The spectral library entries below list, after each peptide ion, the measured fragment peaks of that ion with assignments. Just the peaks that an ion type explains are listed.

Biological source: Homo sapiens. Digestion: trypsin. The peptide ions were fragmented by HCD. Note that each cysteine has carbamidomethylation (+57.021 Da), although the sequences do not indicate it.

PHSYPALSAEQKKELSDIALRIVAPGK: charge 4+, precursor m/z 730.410
(110.0717 27) imm H
(129.1024 32) y1-H2O
(130.0862 9) y1-NH3
(136.0759 14) imm Y
(141.1024 6) internal-PA-CO
(147.1130 11) y1
(157.1338 12) internal-AL-CO
(169.0974 9) internal-PA
(185.1285 5) internal-AL
(204.1346 12) y2
(207.1251 7) a2
(225.0986 8) internal-HS
(235.1190 100) b2
(282.1815 5) internal-PAL
(283.1758 8) y3-H2O
(301.1870 53) y3
(372.2249 18) y4
(467.2035 6) b4-H2O
(519.3453 21) y10²⁺
(653.3124 5) b6
(689.3959 12) y19³⁺
(726.1577 6) p-NH3⁴⁺
(726.4055 5) p-NH3⁴⁺ M+1
(741.4377 6) y14²⁺
(805.4841 6) y15²⁺
(812.1375 19) y23³⁺
(853.5585 6) y8
(866.4827 6) y24³⁺
(924.6104 8) y9
(1037.6901 5) y10
(1239.7476 7) y12
Match confidence: 98%